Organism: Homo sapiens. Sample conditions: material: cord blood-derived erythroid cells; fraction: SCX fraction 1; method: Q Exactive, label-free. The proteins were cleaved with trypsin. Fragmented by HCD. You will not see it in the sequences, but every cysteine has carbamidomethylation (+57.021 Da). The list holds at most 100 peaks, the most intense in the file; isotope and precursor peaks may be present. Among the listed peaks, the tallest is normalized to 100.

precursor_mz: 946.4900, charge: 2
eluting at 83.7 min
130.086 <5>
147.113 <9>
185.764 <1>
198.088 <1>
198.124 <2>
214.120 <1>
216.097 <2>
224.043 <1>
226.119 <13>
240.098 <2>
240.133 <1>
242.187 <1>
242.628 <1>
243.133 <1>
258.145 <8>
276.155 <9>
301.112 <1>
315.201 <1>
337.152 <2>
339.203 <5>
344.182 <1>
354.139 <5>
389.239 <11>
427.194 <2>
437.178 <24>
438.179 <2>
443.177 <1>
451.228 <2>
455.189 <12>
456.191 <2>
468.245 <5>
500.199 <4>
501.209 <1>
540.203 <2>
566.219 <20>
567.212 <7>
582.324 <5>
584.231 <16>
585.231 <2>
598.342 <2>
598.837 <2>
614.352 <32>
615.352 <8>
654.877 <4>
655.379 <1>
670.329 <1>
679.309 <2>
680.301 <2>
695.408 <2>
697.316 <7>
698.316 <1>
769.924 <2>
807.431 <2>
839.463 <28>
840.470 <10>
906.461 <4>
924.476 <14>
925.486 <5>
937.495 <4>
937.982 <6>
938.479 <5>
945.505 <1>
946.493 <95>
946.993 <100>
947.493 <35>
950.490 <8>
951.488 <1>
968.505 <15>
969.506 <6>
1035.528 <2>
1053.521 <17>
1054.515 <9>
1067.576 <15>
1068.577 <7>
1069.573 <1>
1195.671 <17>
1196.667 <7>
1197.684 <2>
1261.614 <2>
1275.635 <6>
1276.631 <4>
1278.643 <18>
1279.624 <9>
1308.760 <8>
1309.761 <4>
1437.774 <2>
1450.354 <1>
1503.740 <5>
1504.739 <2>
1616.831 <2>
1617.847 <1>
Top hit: [-17.0265]-QQNTELKVEPQPQIEK
Probability correct: 0.99
Modifications: cyclisation to pyroglutamate on the N-terminus
Calculated mass: 1890.9687 Da
Mass error: -1.7 ppm
Explained intensity: 91%
Species: Homo sapiens
Observed mass: 1890.965 Da
What each peak is: 130.086 y1-NH3, 147.113 y1, 198.088 internal NT-H2O, 198.124 internal PQ-CO, 216.097 internal NT, 226.119 internal PQ, 240.098 b2, 242.187 internal LK, 243.133 internal EL, 258.145 y2-H2O, 276.155 y2, 339.203 internal PQI, 344.182 internal TEL, 354.139 b3, 389.239 y3, 427.194 a4, 437.178 b4-H2O, 438.179 b4-H2O isotope, 451.228 internal PQPQ, 455.189 b4, 456.191 b4 isotope, 468.245 internal PQIE, 566.219 b5-H2O, 584.231 b5, 585.231 b5 isotope, 598.342 y10^2, 614.352 y5, 615.352 y5 isotope, 654.877 y11^2, 655.379 y11^2 isotope, 679.309 b6-H2O, 697.316 b6, 698.316 b6 isotope, 769.924 y13^2, 839.463 y7, 840.470 y7 isotope, 906.461 b8-H2O, 924.476 b8, 925.486 b8 isotope, 937.495 p-H2O^2, 937.982 p-NH3^2, 938.479 p-NH3^2 isotope, 946.493 p^2, 946.993 p^2 isotope, 947.493 p^2 2nd isotope, 950.490 y8-H2O, 951.488 y8-H2O isotope, 968.505 y8, 969.506 y8 isotope, 1053.521 b9, 1054.515 b9 isotope, 1067.576 y9, 1068.577 y9 isotope, 1069.573 y9 2nd isotope, 1195.671 y10, 1196.667 y10 isotope, 1261.614 b11-NH3, 1278.643 b11, 1308.760 y11, 1309.761 y11 isotope, 1503.740 b13, 1504.739 b13 isotope, 1616.831 b14, 1617.847 b14 isotope